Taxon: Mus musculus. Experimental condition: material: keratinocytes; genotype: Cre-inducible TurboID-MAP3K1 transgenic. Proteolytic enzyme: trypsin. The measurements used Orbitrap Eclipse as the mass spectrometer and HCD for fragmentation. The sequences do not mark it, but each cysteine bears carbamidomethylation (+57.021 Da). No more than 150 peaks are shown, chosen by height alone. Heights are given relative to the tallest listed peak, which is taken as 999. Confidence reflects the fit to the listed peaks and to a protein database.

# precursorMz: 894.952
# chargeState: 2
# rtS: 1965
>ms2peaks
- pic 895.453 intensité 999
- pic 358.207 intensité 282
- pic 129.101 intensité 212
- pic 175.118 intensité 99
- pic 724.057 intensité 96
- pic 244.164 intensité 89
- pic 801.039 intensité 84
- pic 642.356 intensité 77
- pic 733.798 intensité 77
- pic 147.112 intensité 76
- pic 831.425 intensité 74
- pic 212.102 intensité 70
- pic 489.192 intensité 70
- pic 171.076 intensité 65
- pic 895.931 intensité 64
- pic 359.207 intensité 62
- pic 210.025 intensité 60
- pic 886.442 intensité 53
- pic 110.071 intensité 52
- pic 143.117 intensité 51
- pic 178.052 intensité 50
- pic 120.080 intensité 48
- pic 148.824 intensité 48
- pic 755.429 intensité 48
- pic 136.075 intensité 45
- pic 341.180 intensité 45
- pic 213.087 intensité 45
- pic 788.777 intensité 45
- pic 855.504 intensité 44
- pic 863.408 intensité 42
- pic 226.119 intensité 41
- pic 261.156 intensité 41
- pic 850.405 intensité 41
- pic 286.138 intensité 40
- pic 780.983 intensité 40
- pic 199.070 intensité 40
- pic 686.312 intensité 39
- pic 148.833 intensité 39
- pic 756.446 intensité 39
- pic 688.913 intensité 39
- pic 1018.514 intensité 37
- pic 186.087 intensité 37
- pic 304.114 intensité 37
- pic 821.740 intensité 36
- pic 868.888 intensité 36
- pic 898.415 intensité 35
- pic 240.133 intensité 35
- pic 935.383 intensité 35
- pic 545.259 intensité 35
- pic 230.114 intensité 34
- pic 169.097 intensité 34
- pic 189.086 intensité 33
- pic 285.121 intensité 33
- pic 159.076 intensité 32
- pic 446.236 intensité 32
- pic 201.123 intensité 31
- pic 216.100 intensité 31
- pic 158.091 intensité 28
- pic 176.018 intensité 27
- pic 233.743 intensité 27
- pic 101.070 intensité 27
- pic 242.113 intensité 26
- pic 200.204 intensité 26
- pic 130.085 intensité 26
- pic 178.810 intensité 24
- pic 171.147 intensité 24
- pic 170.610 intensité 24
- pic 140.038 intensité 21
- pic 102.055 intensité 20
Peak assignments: 147.11 is y1; 261.16 is y2; 358.21 is y3; 642.36 is y6; 755.43 is y7; 189.09 is b2; 935.38 is b9; 129.10 is y1-H2O; 130.09 is y1-NH3; 341.18 is y3-NH3; 171.08 is b2-H2O; 886.44 is p-NH3++; 304.11 is SES internal; 101.07 is Imm-Q; 102.06 is Imm-E; 359.21 is y3 13C
Interpretation: TSESSSEQVVLGQVPNK 90%
Elemental formula: C74H125N21O30
Explained intensity: 26%